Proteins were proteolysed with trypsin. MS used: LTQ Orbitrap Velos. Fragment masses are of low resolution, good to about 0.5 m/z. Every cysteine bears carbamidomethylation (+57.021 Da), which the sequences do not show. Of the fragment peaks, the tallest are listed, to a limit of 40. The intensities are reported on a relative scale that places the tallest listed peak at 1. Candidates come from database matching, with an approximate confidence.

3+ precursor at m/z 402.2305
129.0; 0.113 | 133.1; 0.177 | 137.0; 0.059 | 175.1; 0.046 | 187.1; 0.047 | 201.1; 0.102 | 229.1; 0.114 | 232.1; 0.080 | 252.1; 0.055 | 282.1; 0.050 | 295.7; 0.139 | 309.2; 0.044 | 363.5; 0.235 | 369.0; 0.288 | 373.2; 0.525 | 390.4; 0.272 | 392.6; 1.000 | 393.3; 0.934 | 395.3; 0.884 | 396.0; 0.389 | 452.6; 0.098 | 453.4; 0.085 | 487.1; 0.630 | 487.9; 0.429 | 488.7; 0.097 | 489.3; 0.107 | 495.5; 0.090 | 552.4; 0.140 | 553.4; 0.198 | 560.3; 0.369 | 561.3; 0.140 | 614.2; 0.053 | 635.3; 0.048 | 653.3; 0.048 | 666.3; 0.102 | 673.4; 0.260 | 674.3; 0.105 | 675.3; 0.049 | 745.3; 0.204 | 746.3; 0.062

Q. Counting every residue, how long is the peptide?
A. Residues: 11.

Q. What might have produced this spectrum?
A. VK[Label:2H(4)]VEPSHDASK[Label:2H(4)] [almost certain, 99%]

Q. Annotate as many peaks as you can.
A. y1-H2O = 133.1 | b2 = 232.1 | y3 = 309.2 | y7²⁺ = 373.2 | y9²⁺ = 487.1 | y10²⁺ = 553.4 | y7 = 745.3 | y7+i = 746.3

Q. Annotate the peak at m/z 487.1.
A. The signal at m/z 487.1 is annotated y9²⁺: the last 9 residues (VEPSHDASK), charge 2+.